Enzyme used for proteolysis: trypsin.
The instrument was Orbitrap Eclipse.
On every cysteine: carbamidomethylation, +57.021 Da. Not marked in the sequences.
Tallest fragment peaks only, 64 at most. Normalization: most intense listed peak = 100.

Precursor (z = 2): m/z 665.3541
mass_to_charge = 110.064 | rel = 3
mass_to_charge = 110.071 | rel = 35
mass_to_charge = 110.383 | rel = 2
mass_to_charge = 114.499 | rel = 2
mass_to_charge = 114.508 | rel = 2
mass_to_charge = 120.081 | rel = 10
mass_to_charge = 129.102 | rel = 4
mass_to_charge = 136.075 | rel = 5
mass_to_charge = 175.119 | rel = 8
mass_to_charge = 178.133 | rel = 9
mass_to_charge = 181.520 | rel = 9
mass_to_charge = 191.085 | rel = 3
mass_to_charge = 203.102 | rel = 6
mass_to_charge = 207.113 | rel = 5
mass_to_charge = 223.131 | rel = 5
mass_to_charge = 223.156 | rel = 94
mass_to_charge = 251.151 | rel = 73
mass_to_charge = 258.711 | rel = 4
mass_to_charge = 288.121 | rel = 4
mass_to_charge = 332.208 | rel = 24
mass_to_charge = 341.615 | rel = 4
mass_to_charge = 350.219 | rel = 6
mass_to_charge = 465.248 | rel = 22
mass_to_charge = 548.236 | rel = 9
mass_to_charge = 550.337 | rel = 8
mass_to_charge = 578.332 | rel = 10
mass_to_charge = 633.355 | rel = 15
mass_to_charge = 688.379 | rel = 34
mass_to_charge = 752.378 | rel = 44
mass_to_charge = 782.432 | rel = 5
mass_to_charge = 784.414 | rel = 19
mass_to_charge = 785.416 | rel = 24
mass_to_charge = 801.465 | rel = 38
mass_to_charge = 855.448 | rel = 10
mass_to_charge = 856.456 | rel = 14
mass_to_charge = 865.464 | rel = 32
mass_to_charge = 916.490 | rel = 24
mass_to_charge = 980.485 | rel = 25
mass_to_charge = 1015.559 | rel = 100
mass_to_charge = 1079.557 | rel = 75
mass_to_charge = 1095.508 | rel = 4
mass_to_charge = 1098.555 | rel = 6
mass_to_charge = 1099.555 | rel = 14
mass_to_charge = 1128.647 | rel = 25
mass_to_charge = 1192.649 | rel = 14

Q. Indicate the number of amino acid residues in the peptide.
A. 11 residues long.

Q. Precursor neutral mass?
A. 1328.694 Da = 2 × (m/z − 1.00728).

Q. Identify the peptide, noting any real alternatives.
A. HIVDIPSFM(+15.99)VR [confident]

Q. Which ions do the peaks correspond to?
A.
- 1015.559: y9-CH4SO
- 223.156: a2
- 1079.557: y9
- 251.151: b2
- 752.378: y6
- 801.465: y7-CH4SO
- 110.071: imm. H
- 688.379: y6-CH4SO
- 865.464: y7
- 980.485: y8
- 1128.647: y10-CH4SO
- 916.490: y8-CH4SO
- 332.208: b3-H2O
- 465.248: b4
- 633.355: prec-CH4SO++
- 1192.649: y10
- 578.332: b5
- 120.081: imm. F
- 175.119: y1
- 550.337: a5
- 350.219: b3

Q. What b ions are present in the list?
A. b2, b3, b4 and b5.

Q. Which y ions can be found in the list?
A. y1, y6, y7, y8, y9 and y10.